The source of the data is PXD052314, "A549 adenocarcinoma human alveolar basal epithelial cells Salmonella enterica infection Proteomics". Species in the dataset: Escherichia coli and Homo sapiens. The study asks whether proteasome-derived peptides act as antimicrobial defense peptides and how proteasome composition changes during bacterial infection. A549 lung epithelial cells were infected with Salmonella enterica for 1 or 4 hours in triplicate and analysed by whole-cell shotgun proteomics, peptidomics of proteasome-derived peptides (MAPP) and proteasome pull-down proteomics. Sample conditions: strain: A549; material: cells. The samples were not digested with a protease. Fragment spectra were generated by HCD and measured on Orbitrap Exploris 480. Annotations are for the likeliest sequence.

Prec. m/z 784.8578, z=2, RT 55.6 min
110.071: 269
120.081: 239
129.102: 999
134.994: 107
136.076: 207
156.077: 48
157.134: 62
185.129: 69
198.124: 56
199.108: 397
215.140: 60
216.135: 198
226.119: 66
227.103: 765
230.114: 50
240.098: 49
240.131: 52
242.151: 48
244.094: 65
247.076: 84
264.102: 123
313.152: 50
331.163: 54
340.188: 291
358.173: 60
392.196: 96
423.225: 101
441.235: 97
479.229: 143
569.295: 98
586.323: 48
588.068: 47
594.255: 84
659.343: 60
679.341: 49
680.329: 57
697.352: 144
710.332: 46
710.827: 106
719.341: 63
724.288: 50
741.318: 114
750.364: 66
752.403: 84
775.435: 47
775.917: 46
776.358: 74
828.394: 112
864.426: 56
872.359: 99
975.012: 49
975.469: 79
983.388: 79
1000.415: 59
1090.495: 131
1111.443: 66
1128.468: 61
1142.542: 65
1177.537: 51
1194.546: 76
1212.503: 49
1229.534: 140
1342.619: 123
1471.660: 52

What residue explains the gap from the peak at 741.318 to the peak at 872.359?
Observed 131.041, residue mass 131.040, matched to methionine (M).

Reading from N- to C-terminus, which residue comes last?
M, methionine.

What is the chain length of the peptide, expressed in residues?
Its length is 13 residues.

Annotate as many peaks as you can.
264.102 y2
392.196 y3
479.229 y4
594.255 y5
741.318 y6
872.359 y7
1000.415 y8
1128.468 y9
1229.534 y10
1342.619 y11
1471.660 y12
227.103 b2
340.188 b3
441.235 b4
569.295 b5
697.352 b6
828.394 b7
975.469 b8
1090.495 b9
1177.537 b10
710.332 b12++
247.076 y2-NH3
983.388 y8-NH3
1111.443 y9-NH3
1212.503 y10-NH3
423.225 b4-H2O
679.341 b6-H2O
680.329 b6-NH3
199.108 a2
198.124 int SK-H2O
215.140 int LT
216.135 int SK
230.114 int TQ
313.152 int DSK-H2O
331.163 int DSK
358.173 int TQQ
120.081 imm F

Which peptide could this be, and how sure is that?
PELTQQMFDSKNM 0.99

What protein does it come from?
Tubulin beta-2A chain (TUBB2A, Q13885, Homo sapiens), residues 287 to 299; the same sequence is also encoded elsewhere (other genes: 1).

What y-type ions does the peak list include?
y2, y3, y4, y5, y6, y7, y8, y9, y10, y11 and y12.

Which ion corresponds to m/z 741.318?
m/z 741.318, ion y6, the last 6 residues (FDSKNM), charge 1+.